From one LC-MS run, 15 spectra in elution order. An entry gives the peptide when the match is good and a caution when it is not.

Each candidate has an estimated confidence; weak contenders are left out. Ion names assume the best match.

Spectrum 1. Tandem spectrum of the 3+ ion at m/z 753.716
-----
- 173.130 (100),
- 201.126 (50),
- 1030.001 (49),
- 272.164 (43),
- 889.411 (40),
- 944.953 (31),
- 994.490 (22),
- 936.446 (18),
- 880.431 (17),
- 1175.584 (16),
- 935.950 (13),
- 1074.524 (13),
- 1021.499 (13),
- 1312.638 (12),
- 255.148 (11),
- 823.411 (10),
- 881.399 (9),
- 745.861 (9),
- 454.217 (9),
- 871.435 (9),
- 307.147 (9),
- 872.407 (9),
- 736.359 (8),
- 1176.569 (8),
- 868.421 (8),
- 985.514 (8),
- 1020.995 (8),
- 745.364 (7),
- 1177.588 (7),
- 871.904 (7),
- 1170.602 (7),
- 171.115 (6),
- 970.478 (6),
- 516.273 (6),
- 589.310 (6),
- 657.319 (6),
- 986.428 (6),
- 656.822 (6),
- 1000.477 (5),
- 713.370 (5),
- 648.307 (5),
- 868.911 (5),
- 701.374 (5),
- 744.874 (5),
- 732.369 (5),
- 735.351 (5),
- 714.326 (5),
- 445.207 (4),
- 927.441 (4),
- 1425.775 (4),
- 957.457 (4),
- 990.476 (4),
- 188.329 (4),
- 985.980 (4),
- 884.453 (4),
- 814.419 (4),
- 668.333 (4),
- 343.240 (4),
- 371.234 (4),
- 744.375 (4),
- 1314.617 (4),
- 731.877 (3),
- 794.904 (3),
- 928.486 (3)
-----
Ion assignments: -
Leading candidate: no confident match
Observed mass: 2258.126 Da

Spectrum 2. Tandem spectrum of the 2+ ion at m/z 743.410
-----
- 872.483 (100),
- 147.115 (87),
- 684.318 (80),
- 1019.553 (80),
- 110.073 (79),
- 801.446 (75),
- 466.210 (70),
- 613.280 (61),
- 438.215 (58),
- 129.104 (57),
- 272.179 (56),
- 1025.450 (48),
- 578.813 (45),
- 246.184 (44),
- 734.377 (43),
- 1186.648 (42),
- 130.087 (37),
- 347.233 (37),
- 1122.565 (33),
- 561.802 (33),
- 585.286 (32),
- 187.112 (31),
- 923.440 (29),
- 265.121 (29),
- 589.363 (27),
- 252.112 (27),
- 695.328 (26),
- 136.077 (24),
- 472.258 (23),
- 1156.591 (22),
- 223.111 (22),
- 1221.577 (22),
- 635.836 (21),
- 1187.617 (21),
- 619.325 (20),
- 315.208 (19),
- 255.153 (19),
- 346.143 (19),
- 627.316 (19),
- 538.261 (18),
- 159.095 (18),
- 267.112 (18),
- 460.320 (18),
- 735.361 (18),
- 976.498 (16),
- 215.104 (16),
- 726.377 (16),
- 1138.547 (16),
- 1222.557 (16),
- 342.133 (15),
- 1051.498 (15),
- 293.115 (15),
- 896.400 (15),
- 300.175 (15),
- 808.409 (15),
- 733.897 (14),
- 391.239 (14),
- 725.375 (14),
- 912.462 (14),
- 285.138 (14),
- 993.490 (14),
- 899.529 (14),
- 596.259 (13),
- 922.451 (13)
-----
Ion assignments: 147.115 -> y1 | 315.208 -> y3 | 899.529 -> y8 | 1186.648 -> y11 | 300.175 -> b2 | 129.104 -> y1-H2O | 130.087 -> y1-NH3 | 272.179 -> a2 | 159.095 -> immonium W
Leading candidate: WLSAEIEDVKPAK (low)
Observed mass: 1484.805 Da

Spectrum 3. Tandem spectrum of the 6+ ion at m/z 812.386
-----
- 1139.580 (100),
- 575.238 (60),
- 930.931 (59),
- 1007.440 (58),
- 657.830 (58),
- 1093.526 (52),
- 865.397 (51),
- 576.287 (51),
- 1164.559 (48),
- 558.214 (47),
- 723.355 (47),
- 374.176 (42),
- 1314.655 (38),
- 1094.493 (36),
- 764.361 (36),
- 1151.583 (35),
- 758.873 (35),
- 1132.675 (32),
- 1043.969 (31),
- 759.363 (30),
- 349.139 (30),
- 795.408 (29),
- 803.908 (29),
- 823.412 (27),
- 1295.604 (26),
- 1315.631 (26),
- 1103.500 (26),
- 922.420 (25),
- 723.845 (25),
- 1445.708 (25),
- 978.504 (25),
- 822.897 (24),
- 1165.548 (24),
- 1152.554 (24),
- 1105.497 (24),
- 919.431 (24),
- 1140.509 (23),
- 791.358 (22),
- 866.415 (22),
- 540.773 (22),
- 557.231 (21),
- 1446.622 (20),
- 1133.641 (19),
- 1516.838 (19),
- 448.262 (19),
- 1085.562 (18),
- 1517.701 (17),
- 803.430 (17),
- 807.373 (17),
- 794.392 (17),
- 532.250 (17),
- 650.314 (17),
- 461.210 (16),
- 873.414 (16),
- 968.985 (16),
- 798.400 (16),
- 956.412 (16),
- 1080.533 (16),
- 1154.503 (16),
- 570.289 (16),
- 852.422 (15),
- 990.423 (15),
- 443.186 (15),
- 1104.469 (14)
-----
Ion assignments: -
Leading candidate: no reliable match
Observed mass: 4868.272 Da

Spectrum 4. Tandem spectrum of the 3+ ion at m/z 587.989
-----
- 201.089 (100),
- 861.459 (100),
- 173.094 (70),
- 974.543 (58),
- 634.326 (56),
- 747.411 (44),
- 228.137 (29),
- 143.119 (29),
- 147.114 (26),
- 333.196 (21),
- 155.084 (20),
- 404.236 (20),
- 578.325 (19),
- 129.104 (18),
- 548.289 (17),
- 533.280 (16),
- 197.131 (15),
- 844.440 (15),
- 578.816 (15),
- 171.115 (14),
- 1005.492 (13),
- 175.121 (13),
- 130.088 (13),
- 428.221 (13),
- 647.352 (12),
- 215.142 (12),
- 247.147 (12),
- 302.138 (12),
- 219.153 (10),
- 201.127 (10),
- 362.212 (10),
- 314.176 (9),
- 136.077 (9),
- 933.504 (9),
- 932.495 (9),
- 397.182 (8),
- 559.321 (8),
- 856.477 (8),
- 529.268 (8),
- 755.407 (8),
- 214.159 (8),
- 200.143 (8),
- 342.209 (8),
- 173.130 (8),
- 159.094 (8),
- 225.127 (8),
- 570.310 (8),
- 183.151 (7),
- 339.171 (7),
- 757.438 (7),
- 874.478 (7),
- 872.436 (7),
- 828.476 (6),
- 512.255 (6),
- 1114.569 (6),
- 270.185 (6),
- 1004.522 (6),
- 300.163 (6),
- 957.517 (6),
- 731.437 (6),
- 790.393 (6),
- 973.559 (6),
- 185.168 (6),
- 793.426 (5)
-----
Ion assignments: 147.114 -> y1 | 790.393 -> y7 | 1005.492 -> y9 | 171.115 -> b2 | 270.185 -> b3 | 129.104 -> y1-H2O | 130.088 -> y1-NH3 | 200.143 -> y2-H2O | 201.127 -> y2-NH3 | 844.440 -> y15-NH3++ | 143.119 -> a2
Leading candidate: GIVFVIQSQSNSFHAK (medium)
Observed mass: 1760.945 Da

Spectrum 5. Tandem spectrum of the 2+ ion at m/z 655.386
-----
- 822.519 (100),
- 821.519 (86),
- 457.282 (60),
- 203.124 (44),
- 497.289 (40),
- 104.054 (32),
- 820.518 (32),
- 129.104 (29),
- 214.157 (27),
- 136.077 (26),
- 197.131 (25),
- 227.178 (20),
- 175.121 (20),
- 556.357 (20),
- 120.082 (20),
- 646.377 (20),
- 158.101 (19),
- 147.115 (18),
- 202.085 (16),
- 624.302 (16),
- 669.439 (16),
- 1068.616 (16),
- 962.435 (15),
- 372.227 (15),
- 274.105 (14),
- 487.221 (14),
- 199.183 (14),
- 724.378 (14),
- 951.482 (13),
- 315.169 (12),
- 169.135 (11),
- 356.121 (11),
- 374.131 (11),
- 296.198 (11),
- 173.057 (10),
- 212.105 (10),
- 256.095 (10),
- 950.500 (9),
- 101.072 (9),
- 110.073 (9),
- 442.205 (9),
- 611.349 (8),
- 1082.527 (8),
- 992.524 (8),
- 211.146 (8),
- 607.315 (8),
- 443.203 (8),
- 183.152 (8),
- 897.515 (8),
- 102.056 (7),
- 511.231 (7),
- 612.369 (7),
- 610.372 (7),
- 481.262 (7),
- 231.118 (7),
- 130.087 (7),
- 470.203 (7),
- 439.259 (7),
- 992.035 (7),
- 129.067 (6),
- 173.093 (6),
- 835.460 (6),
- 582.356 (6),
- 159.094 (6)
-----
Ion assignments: 147.115 -> y1 | 457.282 -> y5 | 669.439 -> y7 | 1068.616 -> y11 | 129.104 -> y1-H2O | 130.087 -> y1-NH3 | 497.289 -> y10-H2O++ | 624.302 -> b6-NH3 | 835.460 -> b8-H2O | 101.072 -> a1 | 214.157 -> a2 | 646.377 -> parent-H2O++
Leading candidate: QIGDNLIVPGGVK (medium)
Observed mass: 1308.757 Da

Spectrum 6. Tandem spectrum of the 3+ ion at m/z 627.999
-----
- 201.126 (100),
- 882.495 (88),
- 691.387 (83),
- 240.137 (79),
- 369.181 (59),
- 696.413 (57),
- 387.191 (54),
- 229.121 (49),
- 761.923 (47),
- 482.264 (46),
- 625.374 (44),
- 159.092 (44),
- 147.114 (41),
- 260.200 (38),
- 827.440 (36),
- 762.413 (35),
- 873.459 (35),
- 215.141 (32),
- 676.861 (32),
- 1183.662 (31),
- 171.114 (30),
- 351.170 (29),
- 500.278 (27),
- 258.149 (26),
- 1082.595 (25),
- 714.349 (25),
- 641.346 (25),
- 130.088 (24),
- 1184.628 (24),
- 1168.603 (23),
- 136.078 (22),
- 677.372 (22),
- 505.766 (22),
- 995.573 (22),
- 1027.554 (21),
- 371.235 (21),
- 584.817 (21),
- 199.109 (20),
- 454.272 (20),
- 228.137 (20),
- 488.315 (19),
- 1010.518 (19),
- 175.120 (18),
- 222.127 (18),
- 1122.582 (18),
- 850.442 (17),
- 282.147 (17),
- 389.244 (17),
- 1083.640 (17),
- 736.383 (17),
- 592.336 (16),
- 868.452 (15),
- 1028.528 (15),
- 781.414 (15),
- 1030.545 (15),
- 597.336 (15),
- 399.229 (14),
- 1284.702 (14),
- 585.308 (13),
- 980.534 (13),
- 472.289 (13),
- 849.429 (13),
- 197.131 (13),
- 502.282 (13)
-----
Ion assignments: -
Leading candidate: unidentified
Observed mass: 1880.975 Da

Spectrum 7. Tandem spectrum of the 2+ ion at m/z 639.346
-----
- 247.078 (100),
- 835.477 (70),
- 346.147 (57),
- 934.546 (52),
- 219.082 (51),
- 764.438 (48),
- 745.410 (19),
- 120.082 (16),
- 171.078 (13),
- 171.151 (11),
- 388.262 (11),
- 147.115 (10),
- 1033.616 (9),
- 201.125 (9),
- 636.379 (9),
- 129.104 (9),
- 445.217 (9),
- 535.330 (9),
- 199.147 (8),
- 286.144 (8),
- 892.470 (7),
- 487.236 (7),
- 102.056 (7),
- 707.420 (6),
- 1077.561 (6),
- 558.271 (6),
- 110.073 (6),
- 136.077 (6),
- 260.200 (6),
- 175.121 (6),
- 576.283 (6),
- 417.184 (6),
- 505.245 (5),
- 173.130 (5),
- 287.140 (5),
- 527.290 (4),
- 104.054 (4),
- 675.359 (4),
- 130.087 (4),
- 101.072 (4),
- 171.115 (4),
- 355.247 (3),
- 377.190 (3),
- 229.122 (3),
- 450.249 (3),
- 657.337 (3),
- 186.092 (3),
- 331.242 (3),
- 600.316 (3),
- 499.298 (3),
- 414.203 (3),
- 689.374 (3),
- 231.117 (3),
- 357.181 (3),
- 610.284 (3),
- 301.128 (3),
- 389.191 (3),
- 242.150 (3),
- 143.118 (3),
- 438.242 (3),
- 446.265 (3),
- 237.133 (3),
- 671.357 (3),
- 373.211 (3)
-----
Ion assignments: -
Leading candidate: none found
Observed mass: 1276.677 Da

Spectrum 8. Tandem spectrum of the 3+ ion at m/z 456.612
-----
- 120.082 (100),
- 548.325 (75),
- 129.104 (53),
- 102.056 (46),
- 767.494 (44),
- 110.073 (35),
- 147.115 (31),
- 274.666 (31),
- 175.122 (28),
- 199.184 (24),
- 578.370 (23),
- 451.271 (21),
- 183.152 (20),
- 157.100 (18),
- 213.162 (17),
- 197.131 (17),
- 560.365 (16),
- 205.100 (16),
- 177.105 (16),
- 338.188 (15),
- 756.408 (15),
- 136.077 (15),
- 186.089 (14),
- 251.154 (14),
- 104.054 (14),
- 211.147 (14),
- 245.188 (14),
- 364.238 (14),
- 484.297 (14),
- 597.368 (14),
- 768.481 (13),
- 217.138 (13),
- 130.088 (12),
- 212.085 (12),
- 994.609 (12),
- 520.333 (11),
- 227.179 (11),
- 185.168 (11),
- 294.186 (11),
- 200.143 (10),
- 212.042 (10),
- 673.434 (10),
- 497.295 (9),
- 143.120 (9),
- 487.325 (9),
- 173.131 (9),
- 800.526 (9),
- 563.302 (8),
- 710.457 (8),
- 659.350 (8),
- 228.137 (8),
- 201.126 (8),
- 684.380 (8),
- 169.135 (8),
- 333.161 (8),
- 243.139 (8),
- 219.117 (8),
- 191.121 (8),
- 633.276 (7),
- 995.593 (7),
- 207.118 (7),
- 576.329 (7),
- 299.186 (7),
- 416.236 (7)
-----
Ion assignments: 175.122 -> y1 | 338.188 -> y2 | 451.271 -> y3 | 548.325 -> y4 | 274.666 -> y4++ | 227.179 -> b2 | 364.238 -> b3 | 578.370 -> b5 | 659.350 -> y5-H2O | 560.365 -> b5-H2O | 199.184 -> a2 | 102.056 -> immonium E | 110.073 -> immonium H | 136.077 -> immonium Y
Leading candidate: LIHITIEPLYR (fairly high)
PTMs: none; Organism: Homo sapiens; Observed mass: 1366.814 Da; Order taken from the database: I4-T5, I6-E7

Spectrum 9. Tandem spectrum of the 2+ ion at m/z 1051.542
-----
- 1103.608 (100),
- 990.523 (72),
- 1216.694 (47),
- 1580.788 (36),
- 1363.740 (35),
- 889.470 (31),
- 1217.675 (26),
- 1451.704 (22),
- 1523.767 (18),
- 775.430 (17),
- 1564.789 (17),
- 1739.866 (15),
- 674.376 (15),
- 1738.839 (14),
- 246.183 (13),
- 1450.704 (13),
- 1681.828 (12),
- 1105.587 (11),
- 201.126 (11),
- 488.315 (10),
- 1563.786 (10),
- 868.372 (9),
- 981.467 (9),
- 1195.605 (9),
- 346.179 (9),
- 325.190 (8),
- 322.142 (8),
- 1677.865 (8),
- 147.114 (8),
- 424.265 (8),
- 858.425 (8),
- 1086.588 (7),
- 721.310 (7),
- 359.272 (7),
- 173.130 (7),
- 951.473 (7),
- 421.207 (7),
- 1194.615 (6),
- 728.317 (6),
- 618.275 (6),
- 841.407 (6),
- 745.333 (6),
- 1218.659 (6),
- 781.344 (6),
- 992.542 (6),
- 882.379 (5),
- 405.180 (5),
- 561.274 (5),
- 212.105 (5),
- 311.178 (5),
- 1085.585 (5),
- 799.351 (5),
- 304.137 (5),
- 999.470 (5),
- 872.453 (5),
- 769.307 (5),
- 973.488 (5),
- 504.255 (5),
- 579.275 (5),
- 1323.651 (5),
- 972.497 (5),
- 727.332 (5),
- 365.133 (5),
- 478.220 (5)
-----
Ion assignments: -
Leading candidate: unassigned
Observed mass: 2101.069 Da

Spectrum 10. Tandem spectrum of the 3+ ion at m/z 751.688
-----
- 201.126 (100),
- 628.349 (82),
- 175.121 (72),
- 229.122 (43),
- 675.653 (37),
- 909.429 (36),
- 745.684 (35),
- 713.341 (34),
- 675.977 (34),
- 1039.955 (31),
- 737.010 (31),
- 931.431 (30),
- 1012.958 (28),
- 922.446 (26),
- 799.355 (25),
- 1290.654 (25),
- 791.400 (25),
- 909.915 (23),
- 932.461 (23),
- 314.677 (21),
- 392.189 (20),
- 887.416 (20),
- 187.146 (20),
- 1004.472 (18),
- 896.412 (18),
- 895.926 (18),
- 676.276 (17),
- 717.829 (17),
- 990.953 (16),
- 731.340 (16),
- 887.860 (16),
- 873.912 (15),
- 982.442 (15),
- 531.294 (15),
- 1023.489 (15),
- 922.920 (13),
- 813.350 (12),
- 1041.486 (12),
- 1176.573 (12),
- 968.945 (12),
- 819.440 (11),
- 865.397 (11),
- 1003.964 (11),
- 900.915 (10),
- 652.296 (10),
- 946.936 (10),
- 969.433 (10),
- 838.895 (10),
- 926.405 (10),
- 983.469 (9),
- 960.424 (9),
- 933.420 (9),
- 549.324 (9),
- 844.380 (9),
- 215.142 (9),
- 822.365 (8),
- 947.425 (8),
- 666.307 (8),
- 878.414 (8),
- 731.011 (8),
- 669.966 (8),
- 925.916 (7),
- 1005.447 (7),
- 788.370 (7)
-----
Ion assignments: -
Leading candidate: no confident match
Observed mass: 2252.042 Da

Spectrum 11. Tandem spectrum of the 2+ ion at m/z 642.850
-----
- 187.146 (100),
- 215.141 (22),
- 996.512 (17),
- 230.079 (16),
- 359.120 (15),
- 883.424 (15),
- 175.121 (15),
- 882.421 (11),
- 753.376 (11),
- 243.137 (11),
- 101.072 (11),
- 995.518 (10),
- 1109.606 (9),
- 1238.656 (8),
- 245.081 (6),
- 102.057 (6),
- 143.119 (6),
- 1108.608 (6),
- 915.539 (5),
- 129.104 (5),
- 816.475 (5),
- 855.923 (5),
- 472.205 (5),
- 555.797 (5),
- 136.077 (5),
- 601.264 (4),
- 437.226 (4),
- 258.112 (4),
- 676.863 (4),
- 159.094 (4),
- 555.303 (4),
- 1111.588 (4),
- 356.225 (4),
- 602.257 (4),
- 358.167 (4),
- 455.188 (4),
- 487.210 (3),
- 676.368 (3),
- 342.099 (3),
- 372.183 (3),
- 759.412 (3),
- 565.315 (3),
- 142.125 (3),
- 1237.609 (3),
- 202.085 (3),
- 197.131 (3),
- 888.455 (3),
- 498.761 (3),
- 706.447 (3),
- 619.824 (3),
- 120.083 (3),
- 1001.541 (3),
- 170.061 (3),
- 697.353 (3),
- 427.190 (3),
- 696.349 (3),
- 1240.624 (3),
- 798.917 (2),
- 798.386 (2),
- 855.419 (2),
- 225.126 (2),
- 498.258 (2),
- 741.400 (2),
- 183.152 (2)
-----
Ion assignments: -
Leading candidate: no reliable match
Observed mass: 1283.685 Da

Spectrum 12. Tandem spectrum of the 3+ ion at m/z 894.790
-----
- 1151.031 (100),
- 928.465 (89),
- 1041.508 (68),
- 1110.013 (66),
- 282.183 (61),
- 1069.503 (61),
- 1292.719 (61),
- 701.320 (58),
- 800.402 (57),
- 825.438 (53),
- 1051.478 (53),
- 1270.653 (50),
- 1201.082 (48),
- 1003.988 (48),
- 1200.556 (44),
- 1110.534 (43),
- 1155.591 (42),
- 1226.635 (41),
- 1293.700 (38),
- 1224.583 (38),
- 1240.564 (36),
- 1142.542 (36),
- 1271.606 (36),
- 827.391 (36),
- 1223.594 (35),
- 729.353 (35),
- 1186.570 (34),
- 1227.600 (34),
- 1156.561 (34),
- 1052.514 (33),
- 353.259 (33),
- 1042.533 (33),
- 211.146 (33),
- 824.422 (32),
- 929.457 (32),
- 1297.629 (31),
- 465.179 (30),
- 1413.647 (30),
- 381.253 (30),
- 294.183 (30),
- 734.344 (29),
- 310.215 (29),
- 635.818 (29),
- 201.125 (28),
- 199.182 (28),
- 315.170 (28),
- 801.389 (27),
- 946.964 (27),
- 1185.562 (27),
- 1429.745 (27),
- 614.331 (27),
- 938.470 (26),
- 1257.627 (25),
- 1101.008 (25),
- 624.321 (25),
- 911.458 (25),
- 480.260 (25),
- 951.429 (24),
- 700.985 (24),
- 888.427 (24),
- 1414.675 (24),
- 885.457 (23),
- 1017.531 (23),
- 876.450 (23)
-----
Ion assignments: -
Leading candidate: unknown
Observed mass: 2681.348 Da

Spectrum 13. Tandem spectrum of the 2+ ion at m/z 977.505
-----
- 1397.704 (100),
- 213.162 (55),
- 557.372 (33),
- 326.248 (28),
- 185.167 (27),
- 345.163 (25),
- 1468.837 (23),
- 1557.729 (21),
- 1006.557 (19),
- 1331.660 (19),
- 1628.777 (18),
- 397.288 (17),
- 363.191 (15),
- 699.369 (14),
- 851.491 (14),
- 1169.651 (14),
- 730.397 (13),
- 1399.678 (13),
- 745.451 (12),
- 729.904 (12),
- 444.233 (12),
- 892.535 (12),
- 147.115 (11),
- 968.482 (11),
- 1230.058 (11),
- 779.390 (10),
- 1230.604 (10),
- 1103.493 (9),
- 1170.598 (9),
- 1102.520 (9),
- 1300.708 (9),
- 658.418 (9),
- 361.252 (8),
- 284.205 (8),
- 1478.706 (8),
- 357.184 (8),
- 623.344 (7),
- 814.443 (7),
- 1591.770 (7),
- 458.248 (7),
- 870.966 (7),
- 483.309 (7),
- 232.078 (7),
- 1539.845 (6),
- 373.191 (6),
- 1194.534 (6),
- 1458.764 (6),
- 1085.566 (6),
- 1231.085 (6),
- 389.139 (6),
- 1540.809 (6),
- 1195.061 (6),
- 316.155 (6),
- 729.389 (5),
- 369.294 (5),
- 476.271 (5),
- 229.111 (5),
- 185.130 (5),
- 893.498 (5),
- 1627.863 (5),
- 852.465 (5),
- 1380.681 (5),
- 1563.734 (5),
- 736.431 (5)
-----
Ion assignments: -
Leading candidate: not identified
Observed mass: 1952.995 Da

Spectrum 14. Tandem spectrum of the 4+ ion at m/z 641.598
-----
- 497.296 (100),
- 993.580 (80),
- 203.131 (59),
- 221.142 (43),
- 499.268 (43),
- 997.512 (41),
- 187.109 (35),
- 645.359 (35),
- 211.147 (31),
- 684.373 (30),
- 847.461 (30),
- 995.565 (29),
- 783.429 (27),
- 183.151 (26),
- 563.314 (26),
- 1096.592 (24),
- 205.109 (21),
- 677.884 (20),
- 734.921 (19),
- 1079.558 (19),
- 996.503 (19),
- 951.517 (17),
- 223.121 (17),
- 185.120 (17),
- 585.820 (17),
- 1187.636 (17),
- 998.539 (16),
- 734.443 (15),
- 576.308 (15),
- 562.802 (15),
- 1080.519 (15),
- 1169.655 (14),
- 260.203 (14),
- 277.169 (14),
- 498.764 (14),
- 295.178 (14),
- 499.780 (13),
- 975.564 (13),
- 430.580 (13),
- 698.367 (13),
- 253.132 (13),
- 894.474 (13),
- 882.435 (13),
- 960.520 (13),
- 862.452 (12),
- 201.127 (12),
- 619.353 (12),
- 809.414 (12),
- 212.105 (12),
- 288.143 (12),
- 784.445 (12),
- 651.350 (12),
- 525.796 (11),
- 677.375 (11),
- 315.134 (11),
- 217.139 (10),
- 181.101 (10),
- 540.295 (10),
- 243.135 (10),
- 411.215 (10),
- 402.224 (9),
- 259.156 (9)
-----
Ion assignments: -
Leading candidate: unassigned
Observed mass: 2562.363 Da

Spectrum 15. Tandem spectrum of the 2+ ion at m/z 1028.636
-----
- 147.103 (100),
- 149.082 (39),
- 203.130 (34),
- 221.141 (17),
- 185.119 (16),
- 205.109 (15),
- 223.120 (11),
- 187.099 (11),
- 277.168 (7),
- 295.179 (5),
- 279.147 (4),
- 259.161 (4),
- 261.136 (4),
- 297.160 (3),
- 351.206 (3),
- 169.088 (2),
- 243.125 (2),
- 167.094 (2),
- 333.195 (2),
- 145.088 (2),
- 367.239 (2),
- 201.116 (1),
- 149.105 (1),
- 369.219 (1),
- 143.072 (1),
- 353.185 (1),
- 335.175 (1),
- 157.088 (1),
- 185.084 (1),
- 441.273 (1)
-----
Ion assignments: -
Leading candidate: not identified
Observed mass: 2055.257 Da

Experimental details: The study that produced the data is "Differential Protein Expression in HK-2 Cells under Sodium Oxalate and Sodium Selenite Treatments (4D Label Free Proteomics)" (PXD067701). The sample originates from Homo sapiens. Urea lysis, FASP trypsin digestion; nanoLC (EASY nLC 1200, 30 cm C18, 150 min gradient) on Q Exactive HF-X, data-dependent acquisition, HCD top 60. Experimental condition: strain: HK-2; material: cells. The peptides result from digestion with trypsin. Fragmentation technique: HCD.